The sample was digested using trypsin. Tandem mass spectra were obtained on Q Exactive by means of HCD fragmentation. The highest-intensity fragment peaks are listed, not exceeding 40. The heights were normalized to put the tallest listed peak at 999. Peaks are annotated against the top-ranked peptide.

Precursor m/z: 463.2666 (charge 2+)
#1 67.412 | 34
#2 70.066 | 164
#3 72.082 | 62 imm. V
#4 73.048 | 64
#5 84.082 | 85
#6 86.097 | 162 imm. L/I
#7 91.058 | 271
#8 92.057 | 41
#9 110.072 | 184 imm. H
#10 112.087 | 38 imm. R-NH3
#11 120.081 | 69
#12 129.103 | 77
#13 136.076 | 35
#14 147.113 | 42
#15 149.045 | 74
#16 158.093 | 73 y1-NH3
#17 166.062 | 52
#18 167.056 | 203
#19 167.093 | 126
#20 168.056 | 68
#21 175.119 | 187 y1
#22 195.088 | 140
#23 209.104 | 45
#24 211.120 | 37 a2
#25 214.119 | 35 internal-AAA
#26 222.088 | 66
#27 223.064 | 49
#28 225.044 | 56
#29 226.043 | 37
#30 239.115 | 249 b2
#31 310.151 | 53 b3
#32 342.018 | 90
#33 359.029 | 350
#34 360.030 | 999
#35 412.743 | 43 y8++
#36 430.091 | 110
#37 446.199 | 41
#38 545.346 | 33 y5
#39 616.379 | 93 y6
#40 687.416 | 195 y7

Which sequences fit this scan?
{"THAAALSVR": 0.99}

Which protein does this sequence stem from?
Splicing factor, proline- and glutamine-rich (SFPQ, P23246), residues 368 to 376.

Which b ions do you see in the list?
b2 and b3.

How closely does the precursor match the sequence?
theoretical_mz=463.2643; error=+4.9 ppm.